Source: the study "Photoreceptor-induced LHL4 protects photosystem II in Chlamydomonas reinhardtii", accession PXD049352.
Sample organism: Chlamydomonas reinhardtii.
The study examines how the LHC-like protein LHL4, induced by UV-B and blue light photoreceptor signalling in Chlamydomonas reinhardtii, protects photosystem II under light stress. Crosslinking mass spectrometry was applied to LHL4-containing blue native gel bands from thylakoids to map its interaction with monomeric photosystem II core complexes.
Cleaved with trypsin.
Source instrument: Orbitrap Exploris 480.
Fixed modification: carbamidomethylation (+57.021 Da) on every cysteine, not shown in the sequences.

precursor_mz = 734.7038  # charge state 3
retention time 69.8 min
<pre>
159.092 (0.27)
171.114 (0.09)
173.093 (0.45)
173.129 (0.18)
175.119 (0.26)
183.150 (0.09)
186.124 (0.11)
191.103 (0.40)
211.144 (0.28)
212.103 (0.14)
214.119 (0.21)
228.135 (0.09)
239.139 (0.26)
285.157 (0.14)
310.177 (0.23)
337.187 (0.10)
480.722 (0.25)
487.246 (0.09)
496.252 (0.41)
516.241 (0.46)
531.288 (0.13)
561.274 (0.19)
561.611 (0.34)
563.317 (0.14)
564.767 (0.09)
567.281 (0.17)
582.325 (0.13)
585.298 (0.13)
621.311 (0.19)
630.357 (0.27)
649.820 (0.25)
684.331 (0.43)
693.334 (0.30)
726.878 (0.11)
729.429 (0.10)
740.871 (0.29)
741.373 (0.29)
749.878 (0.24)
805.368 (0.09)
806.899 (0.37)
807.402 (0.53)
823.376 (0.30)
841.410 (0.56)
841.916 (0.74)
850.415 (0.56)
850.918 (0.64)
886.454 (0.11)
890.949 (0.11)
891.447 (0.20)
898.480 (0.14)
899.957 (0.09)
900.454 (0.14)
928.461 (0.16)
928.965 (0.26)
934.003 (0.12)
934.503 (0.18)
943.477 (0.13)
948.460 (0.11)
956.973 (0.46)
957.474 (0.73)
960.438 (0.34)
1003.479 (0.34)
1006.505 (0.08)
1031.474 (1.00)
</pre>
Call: RAAEYMTHAPLGSLNSVGGVAT (prob. 99%)
Modified residues: none; Calculated monoisotopic mass: 2201.0899 Da; Mass error: -0.2 ppm; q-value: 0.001; From protein: Photosystem II CP43 reaction center protein (psbC, P10898); Position in protein: 379-400; Protein's organism: Chlamydomonas reinhardtii
Interpreted peaks: 191.103 (y2 +AT) | 823.376 (b7) | 960.438 (b8 +H) | 480.722 (b8^2) | 1031.474 (b9 +A) | 516.241 (b9^2) | 564.767 (b10^2 +P) | 621.311 (b11^2 +L) | 649.820 (b12^2 +G) | 693.334 (b13^2 +S) | 749.878 (b14^2 +L) | 806.899 (b15^2 +N) | 850.415 (b16^2 +S) | 899.957 (b17^2 +V) | 928.461 (b18^2 +G) | 956.973 (b19^2 +G) | 1006.505 (b20^2 +V) | 173.093 (y2-18) | 943.477 (y11-18) | 805.368 (b7-18) | 684.331 (b13-18^2) | 740.871 (b14-18^2) | 841.410 (b16-18^2) | 890.949 (b17-18^2) | 948.460 (b19-17^2) | 1003.479 (a9) | 171.114 (int(LG)) | 183.150 (int(PL-28)) | 211.144 (int(PL)) | 214.119 (int(VGG)) | 228.135 (int(LN)) | 285.157 (int(GGVA)) | 582.325 (int(PLGSLN)) | 741.373 (b14-18^2 isotope) | 807.402 (b15^2 isotope) | 841.916 (b16-18^2 isotope) | 850.918 (b16^2 isotope) | 891.447 (b17-18^2 isotope) | 900.454 (b17^2 isotope) | 928.965 (b18^2 isotope) | 957.474 (b19^2 isotope)